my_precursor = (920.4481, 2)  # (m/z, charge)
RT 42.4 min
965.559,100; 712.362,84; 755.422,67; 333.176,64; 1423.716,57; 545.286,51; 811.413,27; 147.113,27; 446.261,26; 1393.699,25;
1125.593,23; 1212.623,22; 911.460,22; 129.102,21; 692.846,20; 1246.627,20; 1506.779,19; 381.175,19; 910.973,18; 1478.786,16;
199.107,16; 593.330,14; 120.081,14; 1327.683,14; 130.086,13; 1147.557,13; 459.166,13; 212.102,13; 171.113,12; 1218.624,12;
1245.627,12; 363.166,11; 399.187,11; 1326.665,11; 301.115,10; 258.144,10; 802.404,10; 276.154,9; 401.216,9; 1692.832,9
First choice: MSPTPNSC[+57.0215]PLPLPLC[+57.0215]R 99%
Modified residues: carbamidomethylation on C8 and carbamidomethylation on C15 | Monoisotopic mass: 1838.8841 Da | Share of listed intensity explained: 54% | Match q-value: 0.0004 | Neutral mass: 1838.882 Da
Ion assignments:
m/z 545.286: y4
m/z 755.422: y6 +PL
m/z 965.559: y8 +PL
m/z 1125.593: y9 +C[+57.0215]
m/z 1212.623: y10 +S
m/z 1326.665: y11 +N
m/z 1423.716: y12 +P
m/z 712.362: y12^2+
m/z 811.413: y14^2+ +PT
m/z 802.404: y14-H2O^2+
m/z 171.113: internal PT-CO
m/z 199.107: internal PT
m/z 212.102: internal PN
m/z 459.166: internal PNSC[+57.0215]
m/z 1327.683: y11 iso1

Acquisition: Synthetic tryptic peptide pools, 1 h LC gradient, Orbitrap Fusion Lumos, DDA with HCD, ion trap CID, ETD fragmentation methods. Sample conditions: run type: standard; material: synthetic tryptic peptide pool. Fragmentation type: HCD. These are synthetic peptides, not a digest.